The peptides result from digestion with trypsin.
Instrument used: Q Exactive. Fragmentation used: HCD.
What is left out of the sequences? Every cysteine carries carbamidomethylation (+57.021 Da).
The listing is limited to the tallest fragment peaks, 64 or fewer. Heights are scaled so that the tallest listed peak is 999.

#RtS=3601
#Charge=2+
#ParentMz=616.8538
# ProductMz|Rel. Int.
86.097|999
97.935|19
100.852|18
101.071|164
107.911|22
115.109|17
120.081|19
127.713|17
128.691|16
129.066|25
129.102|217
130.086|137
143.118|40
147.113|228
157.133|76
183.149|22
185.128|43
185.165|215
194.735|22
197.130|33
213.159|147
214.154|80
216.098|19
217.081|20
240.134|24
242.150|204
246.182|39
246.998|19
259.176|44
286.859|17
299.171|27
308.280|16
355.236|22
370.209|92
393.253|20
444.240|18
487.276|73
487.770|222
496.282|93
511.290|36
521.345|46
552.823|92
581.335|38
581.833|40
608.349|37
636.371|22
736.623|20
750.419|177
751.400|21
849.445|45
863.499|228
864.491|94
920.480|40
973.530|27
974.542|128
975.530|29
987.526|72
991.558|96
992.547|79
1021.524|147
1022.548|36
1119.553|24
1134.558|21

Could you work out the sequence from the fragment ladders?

For the precursor at m/z 616.8538 in charge state 2+, the neutral mass is 1231.693 Da.

y ladder, starting at 19.018 for water plus a proton, read from the C-terminus:
y1 147.113: +128.095 = K
y2 246.182: +99.069 = V
y3 393.253: +147.071 = F
y4 521.345: +128.092 = K
y5 636.371: +115.026 = D
y6 750.419: +114.048 = N
y7 863.499: +113.080 = L/I
y8 991.558: +128.059 = Q
Last y ion to MH+: 241.14 = possibly L/I + Q (order not shown)

b ions, from the N-terminus, starting at a proton (1.007):
b 129.066: +128.059 = possibly Q, or A + G (order not shown)
b 242.150: +113.084 = L/I
b 370.209: +128.059 = Q
b 987.526: +617.317 = an unresolved gap
Subtracting water and the last b ion from MH+: 227.16 = possibly K + V (order not shown)

These steps get as far as [gap 128.059]LQLNDKFVK, leaving the gaps open. Any L could be I.

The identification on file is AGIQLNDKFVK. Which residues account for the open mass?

AG accounts for the 128.059 gap (calc. 128.059).
The peptide's calculated mass is 1231.692 Da.

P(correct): 0.99
Assignments:
y1 +K 147.11
y2 +V 246.18
y3 +F 393.25
y4 +K 521.35
y5 +D 636.37
y6 +N 750.42
y7 +L 863.50
y8 +Q 991.56
y8²⁺ 496.28
y9²⁺ +I 552.82
y10²⁺ +G 581.34
b2 +AG 129.07
b3 +I 242.15
b4 +Q 370.21
b9 987.53
y1-H2O 129.10
y1-NH3 130.09
y8-H2O²⁺ 487.28
y8-NH3²⁺ 487.77
a2 101.07
a3 214.15
int GIQ 299.17
int IQL 355.24
imm(L/I) 86.10
imm(F) 120.08
y10²⁺ 13C 581.83